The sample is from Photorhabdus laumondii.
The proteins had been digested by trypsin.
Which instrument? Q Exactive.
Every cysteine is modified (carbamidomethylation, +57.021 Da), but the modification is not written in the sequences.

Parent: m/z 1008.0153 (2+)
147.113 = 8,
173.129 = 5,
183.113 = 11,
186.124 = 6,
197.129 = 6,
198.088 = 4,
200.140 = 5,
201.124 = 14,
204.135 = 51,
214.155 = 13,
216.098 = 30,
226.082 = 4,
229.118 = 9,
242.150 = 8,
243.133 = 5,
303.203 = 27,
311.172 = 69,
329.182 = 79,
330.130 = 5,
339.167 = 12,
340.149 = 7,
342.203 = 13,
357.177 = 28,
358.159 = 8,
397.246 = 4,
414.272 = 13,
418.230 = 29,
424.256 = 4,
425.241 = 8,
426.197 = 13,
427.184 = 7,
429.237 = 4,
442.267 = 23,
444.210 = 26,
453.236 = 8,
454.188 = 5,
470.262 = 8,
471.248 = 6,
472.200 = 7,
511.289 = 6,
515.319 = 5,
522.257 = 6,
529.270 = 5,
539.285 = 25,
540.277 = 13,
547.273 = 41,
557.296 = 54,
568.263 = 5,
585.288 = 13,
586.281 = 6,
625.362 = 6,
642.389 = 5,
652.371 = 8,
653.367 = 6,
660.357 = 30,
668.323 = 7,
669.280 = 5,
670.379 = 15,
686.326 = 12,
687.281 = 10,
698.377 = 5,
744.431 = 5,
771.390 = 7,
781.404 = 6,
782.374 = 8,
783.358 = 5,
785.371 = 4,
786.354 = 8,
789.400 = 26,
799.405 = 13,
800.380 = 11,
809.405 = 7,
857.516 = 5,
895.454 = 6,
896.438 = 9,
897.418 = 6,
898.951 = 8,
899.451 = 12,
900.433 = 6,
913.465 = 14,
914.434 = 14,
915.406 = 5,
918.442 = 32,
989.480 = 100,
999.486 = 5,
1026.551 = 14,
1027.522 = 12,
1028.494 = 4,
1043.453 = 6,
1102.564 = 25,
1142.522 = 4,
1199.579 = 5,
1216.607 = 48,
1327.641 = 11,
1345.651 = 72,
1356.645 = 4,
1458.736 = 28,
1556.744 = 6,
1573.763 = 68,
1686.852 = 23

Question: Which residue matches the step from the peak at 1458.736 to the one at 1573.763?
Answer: The separation is 115.027, consistent with aspartate (D) at residue mass 115.027.

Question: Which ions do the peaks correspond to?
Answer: 147.113 -> y1; 204.135 -> y2; 303.203 -> y3; 418.230 -> y4; 547.273 -> y5; 660.357 -> y6; 789.400 -> y7; 918.442 -> y8; 989.480 -> y9; 1102.564 -> y10; 1216.607 -> y11; 1345.651 -> y12; 1458.736 -> y13; 1573.763 -> y14; 1686.852 -> y15; 201.124 -> b2; 329.182 -> b3; 442.267 -> b4; 557.296 -> b5; 670.379 -> b6; 913.465 -> b8; 1026.551 -> b9; 186.124 -> y2-H2O; 771.390 -> y7-H2O; 900.433 -> y8-H2O; 1199.579 -> y11-NH3; 1327.641 -> y12-H2O; 1556.744 -> y14-NH3; 898.951 -> y16-H2O²⁺; 899.451 -> y16-NH3²⁺; 183.113 -> b2-H2O; 311.172 -> b3-H2O; 424.256 -> b4-H2O; 425.241 -> b4-NH3; 539.285 -> b5-H2O; 652.371 -> b6-H2O; 781.404 -> b7-H2O; 895.454 -> b8-H2O; 896.438 -> b8-NH3; 173.129 -> a2; 414.272 -> a4; 642.389 -> a6; 198.088 -> SQ-H2O internal; 214.155 -> QI-CO internal; 216.098 -> SQ internal; 229.118 -> ID internal; 242.150 -> QI internal; 243.133 -> IE internal; 330.130 -> AEE internal; 340.149 -> DIE-H2O internal; 342.203 -> IDI internal; 357.177 -> QID internal; 358.159 -> DIE internal; 444.210 -> SQID internal; 470.262 -> QIDI internal; 471.248 -> IDIE internal; 472.200 -> DIEN internal; 653.367 -> b6-H2O 13C

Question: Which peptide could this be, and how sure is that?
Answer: LSQIDIENIAEEIEDVGK
Estimated confidence: near certain, 99%

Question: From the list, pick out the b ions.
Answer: b2, b3, b4, b5, b6, b8 and b9.

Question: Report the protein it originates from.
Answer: DUF29 family protein (GPY51_09595, A0A6L9JLR7), residues 25 to 42.

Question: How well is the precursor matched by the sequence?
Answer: m/z (calc) = 1008.0126; error = +2.7 ppm.